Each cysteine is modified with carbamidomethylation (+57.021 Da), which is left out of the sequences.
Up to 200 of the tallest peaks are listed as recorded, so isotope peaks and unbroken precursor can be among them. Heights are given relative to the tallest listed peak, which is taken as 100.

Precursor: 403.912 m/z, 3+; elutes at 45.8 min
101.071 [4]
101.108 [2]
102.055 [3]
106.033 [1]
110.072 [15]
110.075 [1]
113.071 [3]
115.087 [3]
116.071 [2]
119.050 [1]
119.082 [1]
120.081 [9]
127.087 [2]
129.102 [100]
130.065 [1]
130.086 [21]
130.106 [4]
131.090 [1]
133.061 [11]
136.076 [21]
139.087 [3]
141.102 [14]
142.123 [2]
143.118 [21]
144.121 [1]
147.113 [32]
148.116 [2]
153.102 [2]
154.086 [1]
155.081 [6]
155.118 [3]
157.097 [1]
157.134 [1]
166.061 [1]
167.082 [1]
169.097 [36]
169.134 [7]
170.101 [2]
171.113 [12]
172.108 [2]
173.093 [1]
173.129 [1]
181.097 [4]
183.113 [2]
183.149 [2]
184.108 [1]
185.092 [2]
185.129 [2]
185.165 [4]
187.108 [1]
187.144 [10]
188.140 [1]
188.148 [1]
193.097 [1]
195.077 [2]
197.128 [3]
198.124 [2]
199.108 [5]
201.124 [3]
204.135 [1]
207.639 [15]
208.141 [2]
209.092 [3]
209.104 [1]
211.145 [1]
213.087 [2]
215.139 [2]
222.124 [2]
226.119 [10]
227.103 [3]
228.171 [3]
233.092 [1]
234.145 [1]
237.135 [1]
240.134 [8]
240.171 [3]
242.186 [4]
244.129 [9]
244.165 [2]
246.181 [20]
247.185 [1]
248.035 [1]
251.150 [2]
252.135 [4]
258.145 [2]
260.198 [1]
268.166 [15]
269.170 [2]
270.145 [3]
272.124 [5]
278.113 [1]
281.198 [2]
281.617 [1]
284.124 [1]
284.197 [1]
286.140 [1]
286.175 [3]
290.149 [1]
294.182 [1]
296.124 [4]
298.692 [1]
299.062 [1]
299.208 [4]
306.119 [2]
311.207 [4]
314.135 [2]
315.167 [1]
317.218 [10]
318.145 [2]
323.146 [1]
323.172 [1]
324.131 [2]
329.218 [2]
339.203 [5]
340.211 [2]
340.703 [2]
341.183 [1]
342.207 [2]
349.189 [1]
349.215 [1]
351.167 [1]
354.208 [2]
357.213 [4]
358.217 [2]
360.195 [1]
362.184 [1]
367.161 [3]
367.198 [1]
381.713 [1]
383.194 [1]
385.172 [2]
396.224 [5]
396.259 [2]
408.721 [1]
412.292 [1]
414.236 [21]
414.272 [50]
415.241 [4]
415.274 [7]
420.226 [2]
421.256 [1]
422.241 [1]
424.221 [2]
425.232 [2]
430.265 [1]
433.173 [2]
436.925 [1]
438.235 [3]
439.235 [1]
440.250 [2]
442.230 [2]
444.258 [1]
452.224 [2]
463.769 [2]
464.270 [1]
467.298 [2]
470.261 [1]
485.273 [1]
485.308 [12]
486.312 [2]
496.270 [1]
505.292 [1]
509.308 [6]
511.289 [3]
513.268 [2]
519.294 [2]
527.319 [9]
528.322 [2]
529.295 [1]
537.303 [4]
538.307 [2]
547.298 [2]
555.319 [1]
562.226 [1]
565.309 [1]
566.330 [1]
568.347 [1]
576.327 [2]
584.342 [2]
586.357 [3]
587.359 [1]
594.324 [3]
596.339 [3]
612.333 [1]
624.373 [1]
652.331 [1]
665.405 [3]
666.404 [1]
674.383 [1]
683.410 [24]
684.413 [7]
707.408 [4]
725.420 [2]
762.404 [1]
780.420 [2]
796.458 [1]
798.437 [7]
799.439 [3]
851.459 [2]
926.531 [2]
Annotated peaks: 101.108 immonium K; 129.102 y1-H2O; 130.086 y1-NH3; 130.106 y1-H2O M+1; 131.090 y1-NH3 M+1; 143.118 a2; 144.121 a2 M+1; 147.113 y1; 148.116 y1 M+1; 153.102 b2-H2O; 171.113 b2; 207.639 y4++; 208.141 y4++ M+1; 228.171 y2-H2O; 240.134 int(APA); 246.181 y2; 247.185 y2 M+1; 252.135 int(PTA-H2O); 268.166 int(PAV); 269.170 int(PAV) M+1; 270.145 int(PTA); 284.197 b3; 296.124 int(DPT-H2O); 299.208 y3-H2O; 314.135 int(DPT); 317.218 y3; 339.203 int(APAV); 341.183 int(KDP); 342.207 y7++; 354.208 b7-H2O++; 357.213 int(LKD); 358.217 int(LKD) M+1; 367.198 int(PTAP); 385.172 int(DPTA); 396.259 y4-H2O; 412.292 b4; 414.236 int(GLKD); 414.272 y4; 415.241 int(GLKD) M+1; 415.274 y4 M+1; 438.235 int(PTAPA); 439.235 int(PTAPA) M+1; 442.230 int(KDPT); 463.769 y9++; 464.270 y9++ M+1; 485.308 y5; 486.312 y5 M+1; 509.308 b5-H2O; 527.319 b5; 528.322 b5 M+1; 537.303 int(PTAPAV); 538.307 int(PTAPAV) M+1; 568.347 y6-H2O; 586.357 y6; 587.359 y6 M+1; 624.373 b6; 665.405 y7-H2O; 666.404 y7-H2O M+1; 683.410 y7; 684.413 y7 M+1; 707.408 b7-H2O; 725.420 b7; 780.420 y8-H2O; 796.458 b8; 798.437 y8; 799.439 y8 M+1; 926.531 y9
Matches:
  IGLKDPTAPAVK	0.99
Modified residues: none | Monoisotopic mass: 1208.7129 Da | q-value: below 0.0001 | Protein: Nesprin-2 (Syne2, Q6ZWQ0) | Position in protein: 1443-1454 | Protein's organism: Mus musculus | Residues whose order the peaks leave open: I1-G2

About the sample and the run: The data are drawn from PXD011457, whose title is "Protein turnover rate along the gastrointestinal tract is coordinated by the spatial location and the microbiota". Sample source (organism): Mus musculus. Conditions of this sample: fraction: SAX fraction pH 11. Digestion was done with trypsin. Fragmented using HCD.